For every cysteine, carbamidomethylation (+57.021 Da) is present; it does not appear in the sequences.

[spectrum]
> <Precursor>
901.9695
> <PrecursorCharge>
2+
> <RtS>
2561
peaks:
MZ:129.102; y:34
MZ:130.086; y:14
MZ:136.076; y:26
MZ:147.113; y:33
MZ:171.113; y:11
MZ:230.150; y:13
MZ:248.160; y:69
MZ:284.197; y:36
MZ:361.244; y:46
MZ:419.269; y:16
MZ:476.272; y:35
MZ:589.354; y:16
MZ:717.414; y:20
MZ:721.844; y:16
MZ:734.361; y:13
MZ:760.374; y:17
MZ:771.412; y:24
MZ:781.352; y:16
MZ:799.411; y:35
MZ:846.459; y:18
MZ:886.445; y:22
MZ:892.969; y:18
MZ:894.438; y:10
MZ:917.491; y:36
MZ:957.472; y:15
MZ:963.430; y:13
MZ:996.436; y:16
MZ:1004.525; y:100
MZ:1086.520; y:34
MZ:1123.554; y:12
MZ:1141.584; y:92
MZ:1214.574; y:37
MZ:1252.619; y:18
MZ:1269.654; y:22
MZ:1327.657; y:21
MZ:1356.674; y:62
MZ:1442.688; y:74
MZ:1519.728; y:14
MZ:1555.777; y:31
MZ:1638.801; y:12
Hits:
1) LGLYSQHSAEQLDLTK (secure, 99%)
Mods: none
Error: +1.9 ppm
Backbone bonds with an ion: 14 of 15
Protein: ABC transporter domain-containing protein (SMACR_05099, A0A8S8ZWU8)
Protein positions: 459-474
Neutral mass: 1801.924 Da
Explained peaks: [(129.102, "y1-H2O"), (130.086, "y1-NH3"), (136.076, "Y immonium"), (147.113, "y1"), (171.113, "b2"), (230.150, "y2-H2O"), (248.160, "y2"), (284.197, "b3"), (361.244, "y3"), (476.272, "y4"), (589.354, "y5"), (717.414, "y6"), (721.844, "b13++"), (760.374, "y13++"), (771.412, "a7"), (799.411, "b7"), (846.459, "y7"), (886.445, "b8"), (892.969, "precursor-H2O++"), (917.491, "y8"), (957.472, "b9"), (1004.525, "y9"), (1086.520, "b10"), (1141.584, "y10"), (1214.574, "b11"), (1252.619, "y11-NH3"), (1269.654, "y11"), (1327.657, "b12"), (1356.674, "y12"), (1442.688, "b13"), (1519.728, "y13"), (1555.777, "b14"), (1638.801, "b15-H2O")]

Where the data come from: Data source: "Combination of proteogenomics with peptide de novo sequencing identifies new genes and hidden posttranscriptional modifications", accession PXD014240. Source species: Sordaria macrospora. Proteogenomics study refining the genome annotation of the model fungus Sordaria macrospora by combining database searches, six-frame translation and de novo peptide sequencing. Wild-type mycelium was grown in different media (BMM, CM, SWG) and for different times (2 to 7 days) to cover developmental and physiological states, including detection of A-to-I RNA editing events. Sample details: strain: R19027 (wild type); genotype: wild type; genome: PRJNA391581; material: mycelium; time: 7 days; medium: BMM liquid medium; method: trypsin digestion, pH 8. Proteins were subjected to digestion with trypsin.